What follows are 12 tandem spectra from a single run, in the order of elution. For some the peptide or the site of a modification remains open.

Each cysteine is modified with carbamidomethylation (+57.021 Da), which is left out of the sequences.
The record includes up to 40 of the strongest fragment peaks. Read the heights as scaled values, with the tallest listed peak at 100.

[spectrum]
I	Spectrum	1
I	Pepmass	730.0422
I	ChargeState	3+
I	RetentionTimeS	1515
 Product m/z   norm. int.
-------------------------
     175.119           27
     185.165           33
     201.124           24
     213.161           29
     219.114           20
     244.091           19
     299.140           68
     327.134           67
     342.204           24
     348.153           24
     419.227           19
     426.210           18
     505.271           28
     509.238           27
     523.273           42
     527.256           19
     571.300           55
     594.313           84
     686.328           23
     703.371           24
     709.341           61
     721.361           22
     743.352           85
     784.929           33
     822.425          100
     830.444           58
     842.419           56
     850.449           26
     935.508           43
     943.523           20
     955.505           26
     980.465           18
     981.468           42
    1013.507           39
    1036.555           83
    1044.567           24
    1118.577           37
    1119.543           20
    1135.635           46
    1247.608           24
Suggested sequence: no confident match

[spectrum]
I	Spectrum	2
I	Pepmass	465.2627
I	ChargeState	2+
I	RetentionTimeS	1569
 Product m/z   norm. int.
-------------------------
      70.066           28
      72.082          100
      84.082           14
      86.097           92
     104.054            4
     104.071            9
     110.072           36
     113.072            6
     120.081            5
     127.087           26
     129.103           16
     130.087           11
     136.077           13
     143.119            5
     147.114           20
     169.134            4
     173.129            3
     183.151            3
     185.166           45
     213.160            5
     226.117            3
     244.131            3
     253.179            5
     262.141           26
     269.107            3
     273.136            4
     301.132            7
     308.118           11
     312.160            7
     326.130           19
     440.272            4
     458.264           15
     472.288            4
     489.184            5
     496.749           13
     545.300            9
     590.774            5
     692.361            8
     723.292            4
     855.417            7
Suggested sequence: unidentified

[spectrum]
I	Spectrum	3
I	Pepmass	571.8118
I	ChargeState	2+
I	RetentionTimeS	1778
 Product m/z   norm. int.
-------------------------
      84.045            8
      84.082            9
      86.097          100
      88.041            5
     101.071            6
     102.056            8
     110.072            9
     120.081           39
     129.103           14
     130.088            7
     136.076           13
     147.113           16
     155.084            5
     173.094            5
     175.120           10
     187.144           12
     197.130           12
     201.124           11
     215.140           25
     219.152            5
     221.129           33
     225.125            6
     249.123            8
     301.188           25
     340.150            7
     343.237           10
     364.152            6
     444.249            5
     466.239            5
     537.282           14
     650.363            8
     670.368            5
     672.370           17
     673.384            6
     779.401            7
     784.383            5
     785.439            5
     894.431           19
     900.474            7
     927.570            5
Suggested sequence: ELDLGSLNPGK - very strong, 99%
Backbone bonds with an ion: 4 of 10
From protein: Hexokinase HKDC1 (HKDC1, Q2TB90)
Position in protein: 280-290
Fragment ions: 84.045 -> immonium E-H2O, 84.082 -> immonium K-NH3, 86.097 -> immonium L/I, 102.056 -> a1+, 129.103 -> y1-H2O+, 130.088 -> y1-NH3+, 147.113 -> y1+, 155.084 -> internal PG, 201.124 -> internal SL, 215.140 -> a2+, 225.125 -> b2-H2O+, 301.188 -> y3+, 340.150 -> b3-H2O+, 672.370 -> y7+, 900.474 -> y9+
Probable second peptide in the scan: TFDEIASGFR (2+), giving 175.120 -> y1+, 249.123 -> b2+, 364.152 -> b3+, 466.239 -> y4+, 537.282 -> y5+, 650.363 -> y6+, 894.431 -> y8+

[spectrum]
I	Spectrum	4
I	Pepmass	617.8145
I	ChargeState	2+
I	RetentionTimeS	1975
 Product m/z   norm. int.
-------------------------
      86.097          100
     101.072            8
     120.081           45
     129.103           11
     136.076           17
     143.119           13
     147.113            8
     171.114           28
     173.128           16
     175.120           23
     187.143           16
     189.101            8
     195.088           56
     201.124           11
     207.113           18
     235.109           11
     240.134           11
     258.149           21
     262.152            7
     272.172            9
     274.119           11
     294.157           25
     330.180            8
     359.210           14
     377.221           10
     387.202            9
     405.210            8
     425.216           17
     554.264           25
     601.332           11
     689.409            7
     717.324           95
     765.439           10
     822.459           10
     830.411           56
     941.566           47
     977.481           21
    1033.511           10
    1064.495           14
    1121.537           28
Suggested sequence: no reliable match

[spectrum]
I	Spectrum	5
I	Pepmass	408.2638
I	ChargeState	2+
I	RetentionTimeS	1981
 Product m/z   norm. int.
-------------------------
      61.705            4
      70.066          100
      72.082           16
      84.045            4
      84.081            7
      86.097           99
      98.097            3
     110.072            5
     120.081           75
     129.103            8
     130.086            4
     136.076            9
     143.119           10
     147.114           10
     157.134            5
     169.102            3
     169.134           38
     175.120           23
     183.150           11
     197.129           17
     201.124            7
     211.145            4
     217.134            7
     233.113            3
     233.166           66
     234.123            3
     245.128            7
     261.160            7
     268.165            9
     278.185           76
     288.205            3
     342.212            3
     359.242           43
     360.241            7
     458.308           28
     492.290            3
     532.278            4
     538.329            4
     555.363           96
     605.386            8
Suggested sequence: LFPVAIR - strong, 85%
Backbone bonds with an ion: 5 of 6
From protein: Cytochrome P450 3A5 (CYP3A5, P20815)
Position in protein: 366-372
Fragment ions: 70.066 -> immonium P, 72.082 -> immonium V, 86.097 -> immonium L/I, 120.081 -> immonium F, 169.134 -> internal PV-CO, 175.120 -> y1+, 197.129 -> internal PV, 217.134 -> internal FP-CO, 233.166 -> a2+, 245.128 -> internal FP, 261.160 -> b2+, 268.165 -> internal PVA, 278.185 -> y5++, 288.205 -> y2+, 342.212 -> y3-NH3+, 359.242 -> y3+, 458.308 -> y4+, 538.329 -> y5-NH3+, 555.363 -> y5+

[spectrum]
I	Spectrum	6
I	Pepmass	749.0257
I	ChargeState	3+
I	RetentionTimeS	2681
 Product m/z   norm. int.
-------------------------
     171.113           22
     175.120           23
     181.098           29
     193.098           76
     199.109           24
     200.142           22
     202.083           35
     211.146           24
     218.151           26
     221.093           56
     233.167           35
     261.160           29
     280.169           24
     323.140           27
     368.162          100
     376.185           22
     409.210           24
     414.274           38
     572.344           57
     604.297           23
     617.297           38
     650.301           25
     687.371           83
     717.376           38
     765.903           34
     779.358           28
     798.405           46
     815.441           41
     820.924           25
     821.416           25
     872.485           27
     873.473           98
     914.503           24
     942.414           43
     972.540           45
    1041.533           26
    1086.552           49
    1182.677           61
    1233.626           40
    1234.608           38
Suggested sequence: VEEILEQADYLYESGETEK - weak, 60%
Fragment ions: 650.301 -> y6+, 942.414 -> y8+

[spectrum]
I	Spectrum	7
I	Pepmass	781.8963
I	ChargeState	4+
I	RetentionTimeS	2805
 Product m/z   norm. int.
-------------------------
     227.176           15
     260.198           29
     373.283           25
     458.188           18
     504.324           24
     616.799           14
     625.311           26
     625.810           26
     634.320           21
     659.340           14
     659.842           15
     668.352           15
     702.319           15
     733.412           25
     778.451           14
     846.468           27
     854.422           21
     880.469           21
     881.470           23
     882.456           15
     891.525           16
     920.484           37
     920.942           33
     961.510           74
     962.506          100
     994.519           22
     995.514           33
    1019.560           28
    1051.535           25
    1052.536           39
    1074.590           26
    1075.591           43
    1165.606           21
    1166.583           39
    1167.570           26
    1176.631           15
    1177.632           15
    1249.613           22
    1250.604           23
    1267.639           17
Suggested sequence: no peptide assigned

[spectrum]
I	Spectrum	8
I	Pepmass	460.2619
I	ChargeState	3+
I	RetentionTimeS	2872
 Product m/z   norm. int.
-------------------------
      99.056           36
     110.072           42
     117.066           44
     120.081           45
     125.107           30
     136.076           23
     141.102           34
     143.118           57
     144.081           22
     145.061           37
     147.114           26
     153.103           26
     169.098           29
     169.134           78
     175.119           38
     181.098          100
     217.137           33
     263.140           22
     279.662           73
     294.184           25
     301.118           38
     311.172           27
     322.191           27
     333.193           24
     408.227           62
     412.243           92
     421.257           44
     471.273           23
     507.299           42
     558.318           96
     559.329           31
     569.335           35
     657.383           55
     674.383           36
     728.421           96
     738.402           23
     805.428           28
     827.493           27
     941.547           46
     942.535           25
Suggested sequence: no reliable match

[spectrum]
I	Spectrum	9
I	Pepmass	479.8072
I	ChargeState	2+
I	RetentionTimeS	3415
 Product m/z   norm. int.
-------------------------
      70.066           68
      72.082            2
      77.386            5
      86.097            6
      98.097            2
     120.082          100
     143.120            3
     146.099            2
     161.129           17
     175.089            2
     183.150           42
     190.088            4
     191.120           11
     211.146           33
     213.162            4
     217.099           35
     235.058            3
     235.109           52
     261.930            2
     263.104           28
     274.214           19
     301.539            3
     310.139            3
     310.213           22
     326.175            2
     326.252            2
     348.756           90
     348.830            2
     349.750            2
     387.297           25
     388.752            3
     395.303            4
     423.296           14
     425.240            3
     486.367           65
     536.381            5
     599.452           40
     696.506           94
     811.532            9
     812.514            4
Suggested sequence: no peptide assigned

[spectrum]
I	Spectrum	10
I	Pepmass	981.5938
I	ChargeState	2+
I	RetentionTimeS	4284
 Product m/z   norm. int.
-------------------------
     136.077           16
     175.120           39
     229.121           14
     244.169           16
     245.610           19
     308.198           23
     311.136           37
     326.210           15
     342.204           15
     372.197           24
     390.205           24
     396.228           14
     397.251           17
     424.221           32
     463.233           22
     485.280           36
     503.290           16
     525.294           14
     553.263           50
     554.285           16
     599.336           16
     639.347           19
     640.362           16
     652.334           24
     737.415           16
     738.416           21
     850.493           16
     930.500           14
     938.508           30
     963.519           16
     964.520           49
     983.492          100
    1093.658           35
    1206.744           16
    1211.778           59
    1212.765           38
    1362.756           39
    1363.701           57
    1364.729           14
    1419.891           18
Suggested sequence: (-17.03)-QAQIEVVPSASALIIKALK - moderate, 75%
Fragment ions: 311.136 -> b3+, 396.228 -> a4+, 424.221 -> b4+, 553.263 -> b5+, 652.334 -> b6+, 1211.778 -> y12+

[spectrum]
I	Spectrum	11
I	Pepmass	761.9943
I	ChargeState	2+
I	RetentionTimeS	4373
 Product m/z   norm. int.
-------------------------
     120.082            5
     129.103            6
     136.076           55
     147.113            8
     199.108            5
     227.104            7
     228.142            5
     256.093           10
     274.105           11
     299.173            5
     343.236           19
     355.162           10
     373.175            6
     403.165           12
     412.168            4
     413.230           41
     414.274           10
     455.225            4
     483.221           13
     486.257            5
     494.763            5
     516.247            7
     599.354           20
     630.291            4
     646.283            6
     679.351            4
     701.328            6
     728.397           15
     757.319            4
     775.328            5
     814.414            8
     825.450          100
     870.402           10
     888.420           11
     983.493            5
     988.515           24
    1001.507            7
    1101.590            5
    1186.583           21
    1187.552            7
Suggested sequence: unassigned

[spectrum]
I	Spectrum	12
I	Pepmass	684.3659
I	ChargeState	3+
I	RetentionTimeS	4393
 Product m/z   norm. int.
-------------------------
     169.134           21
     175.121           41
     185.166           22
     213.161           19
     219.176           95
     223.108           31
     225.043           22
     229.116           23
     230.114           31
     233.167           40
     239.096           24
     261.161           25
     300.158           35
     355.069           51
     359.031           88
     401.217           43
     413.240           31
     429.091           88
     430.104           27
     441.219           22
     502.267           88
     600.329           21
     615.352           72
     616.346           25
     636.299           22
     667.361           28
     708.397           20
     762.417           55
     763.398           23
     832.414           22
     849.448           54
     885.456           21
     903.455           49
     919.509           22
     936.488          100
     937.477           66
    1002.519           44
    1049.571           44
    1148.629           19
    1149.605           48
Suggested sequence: LFGASCPVAVLSSFLTPER - very strong, 99%
Backbone bonds with an ion: 12 of 18
From protein: Alpha-mannosidase 2C1 (MAN2C1, Q9NTJ4)
Position in protein: 35-53
Fragment ions: 175.121 -> y1+, 185.166 -> internal VL-CO, 213.161 -> internal VL, 233.167 -> a2+, 261.161 -> b2+, 401.217 -> y3+, 502.267 -> y4+, 615.352 -> y5+, 708.397 -> y13++, 762.417 -> y6+, 832.414 -> b8+, 849.448 -> y7+, 903.455 -> b9+, 936.488 -> y8+, 1002.519 -> b10+, 1049.571 -> y9+, 1148.629 -> y10+

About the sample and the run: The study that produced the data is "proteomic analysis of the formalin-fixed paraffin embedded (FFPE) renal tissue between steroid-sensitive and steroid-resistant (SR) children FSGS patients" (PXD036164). organism=Homo sapiens. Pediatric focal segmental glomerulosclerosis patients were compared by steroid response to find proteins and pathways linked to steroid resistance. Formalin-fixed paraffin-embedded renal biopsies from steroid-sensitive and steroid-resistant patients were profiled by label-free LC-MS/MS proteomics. Recorded for this sample: material: kidney biopsy, formalin-fixed paraffin-embedded; clinical group: focal segmental glomerulosclerosis (children). The peptides result from digestion with trypsin. Peptides were fragmented with HCD and the spectra were recorded on Q Exactive HF.